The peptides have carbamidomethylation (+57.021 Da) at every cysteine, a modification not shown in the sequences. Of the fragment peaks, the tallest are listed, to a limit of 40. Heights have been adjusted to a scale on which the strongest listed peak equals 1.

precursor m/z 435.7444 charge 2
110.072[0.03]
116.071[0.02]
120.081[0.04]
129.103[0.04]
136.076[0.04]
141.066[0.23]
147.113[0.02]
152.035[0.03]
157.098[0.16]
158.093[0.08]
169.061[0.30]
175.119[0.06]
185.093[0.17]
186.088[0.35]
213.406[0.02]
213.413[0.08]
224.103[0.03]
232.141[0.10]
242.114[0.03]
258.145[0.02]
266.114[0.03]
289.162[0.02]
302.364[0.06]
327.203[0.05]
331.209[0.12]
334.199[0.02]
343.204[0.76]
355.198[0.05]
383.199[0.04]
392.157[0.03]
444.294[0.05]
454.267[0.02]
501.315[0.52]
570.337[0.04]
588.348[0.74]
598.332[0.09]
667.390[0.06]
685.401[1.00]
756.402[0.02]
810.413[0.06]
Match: ANPSGLVGR
Confidence in the match: high, 99%
Formula: C36H63N13O12
Cleavages seen: 7 of 8
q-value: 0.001
Neutral mass: 869.474 Da
Peptide ends: one end was not made by the enzyme
Order not fixed by the main ion series: A1-N2
Assignments:
110.072[0.03] ?
116.071[0.02] ?
120.081[0.04] ?
129.103[0.04] internal VG-28
136.076[0.04] ?
141.066[0.23] ?
147.113[0.02] ?
152.035[0.03] ?
157.098[0.16] internal VG
158.093[0.08] a2
169.061[0.30] b2-17
175.119[0.06] y1
185.093[0.17] internal PS
186.088[0.35] b2
213.406[0.02] ?
213.413[0.08] ?
224.103[0.03] internal PSG-18
232.141[0.10] y2
242.114[0.03] internal PSG
258.145[0.02] internal SGL
266.114[0.03] b3-17
289.162[0.02] ?
302.364[0.06] ?
327.203[0.05] internal GLVG
331.209[0.12] y3
334.199[0.02] y7-18^2
343.204[0.76] y7^2
355.198[0.05] internal PSGL
383.199[0.04] ?
392.157[0.03] ?
444.294[0.05] y4
454.267[0.02] internal PSGLV
501.315[0.52] y5
570.337[0.04] y6-18
588.348[0.74] y6
598.332[0.09] ?
667.390[0.06] y7-18
685.401[1.00] y7
756.402[0.02] ?
810.413[0.06] ?

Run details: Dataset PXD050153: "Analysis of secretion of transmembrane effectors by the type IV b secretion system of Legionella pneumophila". Sample organism: Legionella pneumophila. The digestion used trypsin. Mass spectrometer Q Exactive, fragmentation HCD.